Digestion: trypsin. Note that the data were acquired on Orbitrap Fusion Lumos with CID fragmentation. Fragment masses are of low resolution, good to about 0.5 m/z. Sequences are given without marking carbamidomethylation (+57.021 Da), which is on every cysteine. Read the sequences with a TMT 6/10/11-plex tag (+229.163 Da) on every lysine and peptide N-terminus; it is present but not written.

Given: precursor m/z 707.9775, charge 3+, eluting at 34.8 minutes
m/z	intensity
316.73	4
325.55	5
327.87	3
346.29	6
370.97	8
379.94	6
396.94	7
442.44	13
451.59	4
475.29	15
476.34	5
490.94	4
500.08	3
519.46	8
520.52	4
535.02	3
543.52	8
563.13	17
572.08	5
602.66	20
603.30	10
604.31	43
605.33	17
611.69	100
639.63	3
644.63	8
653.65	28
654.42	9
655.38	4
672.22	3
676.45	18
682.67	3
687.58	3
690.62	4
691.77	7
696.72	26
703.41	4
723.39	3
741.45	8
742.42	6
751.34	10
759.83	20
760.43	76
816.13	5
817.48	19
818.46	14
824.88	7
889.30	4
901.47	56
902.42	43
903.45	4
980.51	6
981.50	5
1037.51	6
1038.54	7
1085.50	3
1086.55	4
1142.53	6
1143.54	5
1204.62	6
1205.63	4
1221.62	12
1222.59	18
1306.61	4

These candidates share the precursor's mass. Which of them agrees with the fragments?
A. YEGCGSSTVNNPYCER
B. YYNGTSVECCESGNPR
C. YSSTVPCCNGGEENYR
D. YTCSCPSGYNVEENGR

D
Totals of matched b and y ions: 1 for A, 2 for B, 0 for C and 18 for D.

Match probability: 99%
Matched peaks: 346.29 (y(3)) | 475.29 (y(4)) | 490.94 (y(8)(2+)) | 519.46 (y(9)(2+)) | 563.13 (y(10)(2+) or b(8)-H2O(2+)) | 604.31 (y(5)) | 605.33 (y(5) 13C) | 611.69 (y(11)(2+)) | 644.63 (b(9)-H2O(2+)) | 653.65 (b(9)(2+)) | 703.41 (y(6)) | 723.39 (b(4)-H2O) | 741.45 (b(4)) | 759.83 (b(11)(2+)) | 817.48 (y(7)) | 901.47 (b(5)) | 1037.51 (y(9)) | 1085.50 (b(7)) | 1142.53 (b(8)) | 1143.54 (b(8) 13C) | 1204.62 (y(11)-NH3) | 1205.63 (y(11)-NH3 13C) | 1221.62 (y(11))